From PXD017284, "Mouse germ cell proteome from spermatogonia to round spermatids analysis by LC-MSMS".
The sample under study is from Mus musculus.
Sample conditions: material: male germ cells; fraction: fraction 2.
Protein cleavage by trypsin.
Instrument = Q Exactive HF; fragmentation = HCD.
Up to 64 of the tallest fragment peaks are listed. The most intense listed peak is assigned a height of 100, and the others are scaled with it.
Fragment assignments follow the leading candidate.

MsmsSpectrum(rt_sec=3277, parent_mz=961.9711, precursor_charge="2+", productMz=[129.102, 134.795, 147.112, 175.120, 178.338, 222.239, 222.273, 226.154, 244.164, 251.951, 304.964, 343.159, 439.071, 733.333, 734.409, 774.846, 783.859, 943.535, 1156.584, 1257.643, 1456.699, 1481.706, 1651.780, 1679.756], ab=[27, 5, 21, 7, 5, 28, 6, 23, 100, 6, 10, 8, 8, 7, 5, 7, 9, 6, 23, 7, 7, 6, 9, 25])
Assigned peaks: 147.112 = y1 +K | 244.164 = y2 +P | 1156.584 = y10 | 1257.643 = y11 +T | 1481.706 = y13 +SH | 343.159 = b3 +LDN | 733.333 = b13++ | 783.859 = b14++ +T | 1679.756 = b15 +L | 129.102 = y1-H2O | 226.154 = y2-H2O | 774.846 = b14-H2O++ | 1651.780 = a15
Hits:
- LDNVSHTPSSYIETLPK with a sodium ion in place of a proton (+21.982 Da) (unlocalised) 0.90
Species: Mus musculus | Observed mass: 1921.928 Da